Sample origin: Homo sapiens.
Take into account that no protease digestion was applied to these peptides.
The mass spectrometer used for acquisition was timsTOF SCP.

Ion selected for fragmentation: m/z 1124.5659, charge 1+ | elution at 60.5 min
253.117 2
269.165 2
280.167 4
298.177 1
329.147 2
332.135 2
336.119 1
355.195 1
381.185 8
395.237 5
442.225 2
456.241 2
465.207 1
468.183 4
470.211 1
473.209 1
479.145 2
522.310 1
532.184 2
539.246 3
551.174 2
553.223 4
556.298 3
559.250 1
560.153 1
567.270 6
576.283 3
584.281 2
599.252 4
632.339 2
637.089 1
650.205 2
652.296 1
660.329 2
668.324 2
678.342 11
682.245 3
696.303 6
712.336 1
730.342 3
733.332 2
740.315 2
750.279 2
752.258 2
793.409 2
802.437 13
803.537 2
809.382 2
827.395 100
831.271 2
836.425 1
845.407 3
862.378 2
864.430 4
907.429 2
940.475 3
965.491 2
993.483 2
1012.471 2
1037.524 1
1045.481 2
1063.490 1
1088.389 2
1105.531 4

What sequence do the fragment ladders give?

The uncharged mass of the precursor at m/z 1124.5659 (1+) is 1123.559 Da.

y series, read from the C-terminus, starting from water plus a proton (19.018):
y 576.283: +557.265 = a stretch of undetermined residues
y 730.342: +154.059 = perhaps G + P (order unknown)
y 827.395: +97.053 = P
y 940.475: +113.080 = L/I
y 1037.524: +97.049 = P
Difference between MH+ and the last y ion: 87.04 = S

From the N-terminus, the b series, with one proton (1.007) as its origin:
b 298.177: +297.170 = a stretch of undetermined residues
b 395.237: +97.060 = P
b 678.342: +283.105 = a stretch of undetermined residues
b 864.430: +186.088 = W
b 993.483: +129.053 = E
From the last b ion to the whole peptide (MH+, less water): 113.07 = L/I

Given the precursor mass, the b ion at 678.342 and the y ion at 576.283 break bonds that are 129.05 apart: E

That gives SPLP[154.059 Da]EWEL; these steps do not settle the rest. L stands for leucine or isoleucine, which have the same mass.

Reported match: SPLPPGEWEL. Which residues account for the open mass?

154.059 Da is PG, whose residues add up to 154.074.
Peptide mass: 1123.555 Da (calculated).

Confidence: 99%
Fragment annotation: [(298.18, "b3"), (395.24, "b4"), (470.21, "internal PGEW"), (576.28, "y4"), (599.25, "internal PGEWE"), (660.33, "b7-H2O"), (678.34, "b7"), (696.30, "internal PPGEWE"), (712.34, "y6-H2O"), (730.34, "y6"), (809.38, "y7-H2O"), (827.40, "y7"), (836.43, "a8"), (864.43, "b8"), (940.48, "y8"), (993.48, "b9"), (1037.52, "y9")]